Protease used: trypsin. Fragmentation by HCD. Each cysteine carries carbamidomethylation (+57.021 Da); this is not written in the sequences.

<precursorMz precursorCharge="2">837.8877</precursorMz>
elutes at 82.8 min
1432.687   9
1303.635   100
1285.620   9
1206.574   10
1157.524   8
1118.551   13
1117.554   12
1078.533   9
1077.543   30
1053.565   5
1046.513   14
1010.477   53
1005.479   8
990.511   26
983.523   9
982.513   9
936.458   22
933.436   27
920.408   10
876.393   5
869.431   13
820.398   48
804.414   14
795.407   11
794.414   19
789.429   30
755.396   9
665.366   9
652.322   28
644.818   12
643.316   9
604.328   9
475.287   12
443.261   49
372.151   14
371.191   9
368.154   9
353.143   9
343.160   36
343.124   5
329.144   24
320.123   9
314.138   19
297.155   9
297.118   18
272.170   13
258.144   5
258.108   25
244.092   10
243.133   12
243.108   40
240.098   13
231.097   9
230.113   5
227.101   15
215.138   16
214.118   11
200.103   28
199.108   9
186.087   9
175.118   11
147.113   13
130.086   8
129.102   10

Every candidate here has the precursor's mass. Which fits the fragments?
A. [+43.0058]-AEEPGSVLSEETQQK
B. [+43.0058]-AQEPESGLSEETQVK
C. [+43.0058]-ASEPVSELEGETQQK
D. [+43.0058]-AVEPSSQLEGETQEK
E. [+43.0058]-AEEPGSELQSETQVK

Option B. b and y ions with a match: 2 for A, 12 for B, 1 for C, 4 for D and 4 for E.

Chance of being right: 0.99
Marked peaks: y1+ +K at 147.113; y4+ +TQV at 475.287; y5+ +E at 604.328; y7+ +SE at 820.398; y9+ +GL at 990.511; y10+ +S at 1077.543; y11+ +E at 1206.574; y12+ +P at 1303.635; y12++ at 652.322; y13+ +E at 1432.687; b2+ +[+43.0058]-AQ at 243.108; b3+ +E at 372.151; y1-H2O+ at 129.102; y1-NH3+ at 130.086; y12-H2O+ at 1285.620; y12-H2O++ at 643.316; internal SGL at 258.144